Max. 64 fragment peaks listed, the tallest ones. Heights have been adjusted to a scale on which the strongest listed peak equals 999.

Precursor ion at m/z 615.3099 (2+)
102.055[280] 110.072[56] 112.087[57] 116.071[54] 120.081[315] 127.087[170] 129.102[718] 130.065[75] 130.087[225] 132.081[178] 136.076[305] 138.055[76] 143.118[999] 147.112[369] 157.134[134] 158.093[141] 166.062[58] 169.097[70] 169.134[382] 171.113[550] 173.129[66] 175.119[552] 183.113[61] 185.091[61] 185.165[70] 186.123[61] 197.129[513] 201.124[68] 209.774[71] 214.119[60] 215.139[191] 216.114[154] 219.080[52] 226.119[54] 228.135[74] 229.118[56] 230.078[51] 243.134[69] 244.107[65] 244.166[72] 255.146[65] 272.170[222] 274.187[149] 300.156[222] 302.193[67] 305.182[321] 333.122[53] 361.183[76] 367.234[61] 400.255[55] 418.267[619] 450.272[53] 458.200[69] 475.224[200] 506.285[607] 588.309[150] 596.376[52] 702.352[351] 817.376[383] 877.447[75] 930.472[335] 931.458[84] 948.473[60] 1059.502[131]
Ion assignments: y1 = 175.119, y3 = 361.183, y4 = 475.224, y5 = 588.309, y6 = 702.352, y7 = 817.376, y8 = 930.472, y9 = 1059.502, b2 = 171.113, b3 = 300.156, y1-NH3 = 158.093, y4-NH3 = 458.200, a2 = 143.118, E immonium = 102.055, R-NH3 immonium = 112.087
Plausible peptides: {"GIELDNLNGER": "low", "GLELDNLNGER": "low"}
Observed mass: 1228.605 Da

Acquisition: The analysed material came from Phaeodactylum tricornutum. Recorded for this sample: strain: Pt1 CCMP2561; material: cells; time: 7 days. enzyme=trypsin. The peptide ions were fragmented by HCD; the mass spectrometer was Q Exactive HF.